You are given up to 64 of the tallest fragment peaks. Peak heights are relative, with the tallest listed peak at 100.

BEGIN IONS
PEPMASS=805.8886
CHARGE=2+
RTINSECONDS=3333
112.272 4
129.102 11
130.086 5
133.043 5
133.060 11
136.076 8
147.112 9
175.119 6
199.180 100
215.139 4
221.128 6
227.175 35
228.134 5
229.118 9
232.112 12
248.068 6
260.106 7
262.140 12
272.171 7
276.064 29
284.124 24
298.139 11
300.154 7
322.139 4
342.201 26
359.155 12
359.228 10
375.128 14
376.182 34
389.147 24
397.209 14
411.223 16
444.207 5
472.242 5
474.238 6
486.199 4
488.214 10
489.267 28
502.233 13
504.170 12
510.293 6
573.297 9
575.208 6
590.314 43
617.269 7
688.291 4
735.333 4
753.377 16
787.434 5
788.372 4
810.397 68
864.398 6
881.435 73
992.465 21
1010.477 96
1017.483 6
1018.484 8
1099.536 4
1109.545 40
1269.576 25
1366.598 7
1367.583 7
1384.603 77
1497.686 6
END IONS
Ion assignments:
- 147.112: y1+ +K
- 262.140: y2+ +D
- 376.182: y3+ +N
- 489.267: y4+ +L
- 590.314: y5+ +T
- 753.377: y6+ +Y
- 810.397: y7+ +G
- 881.435: y8+ +A
- 1010.477: y9+ +E
- 1109.545: y10+ +V
- 1269.576: y11+ +C(cam)
- 1384.603: y12+ +D
- 1497.686: y13+ +I
- 227.175: b2+ +II
- 342.201: b3+ +D
- 502.233: b4+ +C(cam)
- 129.102: y1-H2O+
- 130.086: y1-NH3+
- 359.155: y3-NH3+
- 472.242: y4-NH3+
- 992.465: y9-H2O+
- 1366.598: y12-H2O+
- 1367.583: y12-NH3+
- 199.180: a2+
- 474.238: a4+
- 215.139: internal TL
- 228.134: internal LN
- 229.118: internal ID
- 232.112: internal C(cam)V-CO
- 248.068: internal DC(cam)-CO
- 260.106: internal C(cam)V
- 276.064: internal DC(cam)
- 300.154: internal VEA
- 322.139: internal GYT
- 389.147: internal IDC(cam)
- 444.207: internal TLND
- 488.214: internal IDC(cam)V
- 133.043: imm. C(cam)
- 136.076: imm. Y
Suggested sequence: IIDC(cam)VEAGYTLNDK
Certainty: 0.99
Alternatives: nothing close
Modifications: carbamidomethylation on C4
Explained intensity: 81%
Organism: Segatella baroniae

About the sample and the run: Sampled organism(s): Segatella baroniae B14. Conditions of this sample: strain: B14; material: cells; medium: M2-B. The proteins were cleaved with trypsin. Acquisition: HCD on Q Exactive HF.